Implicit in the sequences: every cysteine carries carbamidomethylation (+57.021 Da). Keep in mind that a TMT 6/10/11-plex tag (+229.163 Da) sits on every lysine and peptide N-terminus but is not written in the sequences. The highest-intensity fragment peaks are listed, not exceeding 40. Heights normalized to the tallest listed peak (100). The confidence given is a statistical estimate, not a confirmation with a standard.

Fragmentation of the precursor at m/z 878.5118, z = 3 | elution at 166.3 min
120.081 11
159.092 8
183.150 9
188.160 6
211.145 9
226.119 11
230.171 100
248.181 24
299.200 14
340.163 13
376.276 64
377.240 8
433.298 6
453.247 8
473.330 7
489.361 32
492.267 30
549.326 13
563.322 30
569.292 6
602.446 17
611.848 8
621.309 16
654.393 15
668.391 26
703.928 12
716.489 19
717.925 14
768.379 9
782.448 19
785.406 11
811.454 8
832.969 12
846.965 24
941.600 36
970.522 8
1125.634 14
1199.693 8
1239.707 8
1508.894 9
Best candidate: FDEFKPLVEEPQNLIK (confident, 99%)
Formula: C115[13C]12H200N23[15N]3O33
Theoretical neutral mass: 2632.5085 Da
Precursor mass error: +1.9 ppm
Protein: Albumin (ALB, P02768)
Protein positions: 398-413
Precursor neutral mass: 2632.514 Da
Cleavage: one end was not made by the enzyme
Identified fragments:
120.081 11 Imm-F
159.092 8 ?
183.150 9 internal PL-CO
188.160 6 ?
211.145 9 internal PL
226.119 11 internal PQ
230.171 100 intact tag
248.181 24 ?
299.200 14 ?
340.163 13 internal PQN
376.276 64 y_1
377.240 8 b_1
433.298 6 ?
453.247 8 internal PQNL
473.330 7 ?
489.361 32 y_2
492.267 30 b_2
549.326 13 ?
563.322 30 b_5^2
569.292 6 ?
602.446 17 y_3
611.848 8 b_6^2
621.309 16 b_3
654.393 15 ?
668.391 26 b_7^2
703.928 12 ?
716.489 19 y_4
717.925 14 b_8^2
768.379 9 b_4
782.448 19 b_9^2
785.406 11 ?
811.454 8 ?
832.969 12 ?
846.965 24 b_10^2
941.600 36 y_6
970.522 8 ?
1125.634 14 b_5
1199.693 8 y_8
1239.707 8 ?
1508.894 9 y_11

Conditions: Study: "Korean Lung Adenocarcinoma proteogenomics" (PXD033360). The sample is from Homo sapiens. Experimental condition: material: lung tissue; clinical group: never-smoker lung adenocarcinoma without EGFR or ALK alteration; extract: tryptic peptides, high-pH reversed-phase fraction, global proteome; fraction: 1. Enzyme: trypsin. Spectra were recorded on Q Exactive using HCD fragmentation.